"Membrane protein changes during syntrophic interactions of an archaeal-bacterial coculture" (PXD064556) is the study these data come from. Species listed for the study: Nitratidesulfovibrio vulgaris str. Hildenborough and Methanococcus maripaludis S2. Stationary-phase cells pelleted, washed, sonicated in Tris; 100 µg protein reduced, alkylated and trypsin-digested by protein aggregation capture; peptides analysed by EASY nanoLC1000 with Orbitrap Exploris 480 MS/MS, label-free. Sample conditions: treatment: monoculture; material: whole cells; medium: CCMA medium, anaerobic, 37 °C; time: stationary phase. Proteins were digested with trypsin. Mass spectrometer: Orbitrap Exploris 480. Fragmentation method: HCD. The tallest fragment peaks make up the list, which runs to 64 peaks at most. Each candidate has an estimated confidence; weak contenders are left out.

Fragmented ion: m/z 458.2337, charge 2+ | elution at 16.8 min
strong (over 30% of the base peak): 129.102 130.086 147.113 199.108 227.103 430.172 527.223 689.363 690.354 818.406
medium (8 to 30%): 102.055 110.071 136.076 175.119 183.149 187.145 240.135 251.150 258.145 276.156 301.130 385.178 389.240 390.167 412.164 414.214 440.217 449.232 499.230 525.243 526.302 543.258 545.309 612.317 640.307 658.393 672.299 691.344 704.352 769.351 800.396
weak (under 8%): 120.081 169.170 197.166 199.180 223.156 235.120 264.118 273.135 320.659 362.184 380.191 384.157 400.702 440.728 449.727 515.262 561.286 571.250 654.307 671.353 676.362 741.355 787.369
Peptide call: PEYHLEK
Match confidence: firm, 99%
Formula: C42H62N10O13; Monoisotopic mass: 914.4498 Da; Error: +3.3 ppm; Intensity explained: 79%; Cleavages seen: 6 of 6; Protein: Pyridoxamine 5'-phosphate oxidase (MMP0852, Q6LYX7); Position in protein: 92-98; Precursor neutral mass: 914.453 Da; Order not shown by the fragments: none
Identified fragments: 818.406 [y6], 689.363 [y5], 129.102 [y1-H2O], 199.108 [a2], 147.113 [y1], 227.103 [b2], 527.223 [b4], 430.172 [EYH internal], 130.086 [y1-NH3], 389.240 [y3], 526.302 [y4], 258.145 [y2-H2O], 543.258 [EYHL internal], 301.130 [YH internal], 110.071 [imm(H)], 414.214 [YHL internal], 276.156 [y2], 769.351 [b6], 640.307 [b5], 499.230 [a4], 800.396 [y6-H2O], 390.167 [b3], 612.317 [a5], 385.178 [b6^2], 251.150 [HL internal], 449.232 [precursor-H2O^2], 412.164 [EYH-H2O internal], 102.055 [imm(E)], 136.076 [imm(Y)], 273.135 [YH-CO internal], 380.191 [HLE internal], 264.118 [b4^2], 741.355 [a6], 362.184 [HLE-H2O internal], 223.156 [HL-CO internal], 400.702 [y6-H2O^2], 671.353 [y5-H2O], 320.659 [b5^2]